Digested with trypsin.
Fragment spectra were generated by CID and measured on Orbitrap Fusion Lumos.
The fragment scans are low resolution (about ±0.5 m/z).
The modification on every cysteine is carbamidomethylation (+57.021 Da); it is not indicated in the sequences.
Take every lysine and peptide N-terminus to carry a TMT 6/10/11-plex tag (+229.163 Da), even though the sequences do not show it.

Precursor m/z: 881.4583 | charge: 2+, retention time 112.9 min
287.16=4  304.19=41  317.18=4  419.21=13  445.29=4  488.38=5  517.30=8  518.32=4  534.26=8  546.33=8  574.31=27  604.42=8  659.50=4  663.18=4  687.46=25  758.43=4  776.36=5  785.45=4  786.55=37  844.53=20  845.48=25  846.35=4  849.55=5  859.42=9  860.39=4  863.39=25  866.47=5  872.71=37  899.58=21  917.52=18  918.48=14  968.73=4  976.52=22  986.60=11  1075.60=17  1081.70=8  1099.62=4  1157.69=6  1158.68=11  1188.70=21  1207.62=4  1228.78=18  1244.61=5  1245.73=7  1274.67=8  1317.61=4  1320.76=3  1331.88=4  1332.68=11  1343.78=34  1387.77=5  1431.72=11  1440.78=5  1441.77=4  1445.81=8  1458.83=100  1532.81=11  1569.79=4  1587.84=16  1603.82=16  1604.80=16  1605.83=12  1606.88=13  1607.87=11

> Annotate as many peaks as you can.
- y2, 304.19
- y3, 419.21
- y4, 534.26
- y5, 663.18
- y6, 776.36
- y7, 863.39
- y8, 976.52
- y9, 1075.60
- y10, 1188.70
- y11, 1317.61
- y12, 1431.72
- b2, 445.29
- b3, 574.31
- b4, 687.46
- b5, 786.55
- b6, 899.58
- b7, 986.60
- b8, 1099.62
- b9, 1228.78
- b10, 1343.78
- b11, 1458.83
- b12, 1587.84
- y2-NH3, 287.16
- y4-NH3, 517.30
- y7-H2O, 845.48
- b7-H2O, 968.73
- b8-H2O, 1081.70
- b11-H2O, 1440.78
- b12-H2O, 1569.79
- a3, 546.33
- precursor-H2O++, 872.71
- y4-NH3 iso1, 518.32

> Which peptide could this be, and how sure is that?
TNELVLSLEDDER
Confidence in the match: 0.99
Could also be: none found

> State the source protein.
UPF0538 protein C2orf76 (C2orf76, Q3KRA6), residues 75 to 87.

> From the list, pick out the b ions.
b2, b3, b4, b5, b6, b7, b8, b9, b10, b11 and b12.